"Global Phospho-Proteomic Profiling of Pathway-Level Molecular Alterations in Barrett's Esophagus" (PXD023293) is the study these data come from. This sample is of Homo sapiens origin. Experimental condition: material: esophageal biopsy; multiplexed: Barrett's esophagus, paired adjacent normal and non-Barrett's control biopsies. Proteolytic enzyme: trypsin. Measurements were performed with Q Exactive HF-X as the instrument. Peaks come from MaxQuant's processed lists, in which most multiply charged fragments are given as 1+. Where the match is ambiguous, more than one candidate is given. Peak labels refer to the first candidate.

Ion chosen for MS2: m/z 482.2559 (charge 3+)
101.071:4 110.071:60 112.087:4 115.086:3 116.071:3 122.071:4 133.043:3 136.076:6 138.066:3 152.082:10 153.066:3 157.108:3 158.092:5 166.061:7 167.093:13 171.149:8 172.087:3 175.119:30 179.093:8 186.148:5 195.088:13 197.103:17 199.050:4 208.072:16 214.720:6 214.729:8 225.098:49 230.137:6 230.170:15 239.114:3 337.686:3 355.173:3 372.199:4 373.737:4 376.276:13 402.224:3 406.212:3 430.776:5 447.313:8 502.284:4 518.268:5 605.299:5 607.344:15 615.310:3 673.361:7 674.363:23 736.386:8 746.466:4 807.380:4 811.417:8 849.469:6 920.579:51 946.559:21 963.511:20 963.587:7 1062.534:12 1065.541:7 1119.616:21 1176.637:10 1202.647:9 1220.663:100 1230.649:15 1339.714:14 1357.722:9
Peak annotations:
- 376.276: y1 +K[TMT6plex]
- 447.313: y2 +A
- 607.344: y3 +C[Carbamidomethyl]
- 736.386: y4 +E
- 849.469: y5 +L
- 1119.616: y7 +NR
- 1220.663: y8 +T
- 1357.722: y9 +H
- 225.098: b2 +SH
- 1202.647: y8-H2O
- 1339.714: y9-H2O
- 197.103: a2
- 239.114: internal-HT
- 372.199: internal-TNR
- 110.071: imm. H
- 112.087: imm. R-NH3
- 133.043: imm. C(cam)
- 230.170: intact tag
Putative IDs:
1. SHTNRLEC[Carbamidomethyl]AK[TMT6plex] (confidence 0.99)
Mods: carbamidomethylation on C8 and a TMT 6/10/11-plex tag on K10; Elemental formula: C56[13C]4H102N19[15N]O19S; Calculated monoisotopic mass: 1443.7455 Da; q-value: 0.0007; From protein: Extracellular matrix protein 1 (ECM1, Q16610); Location: 225-234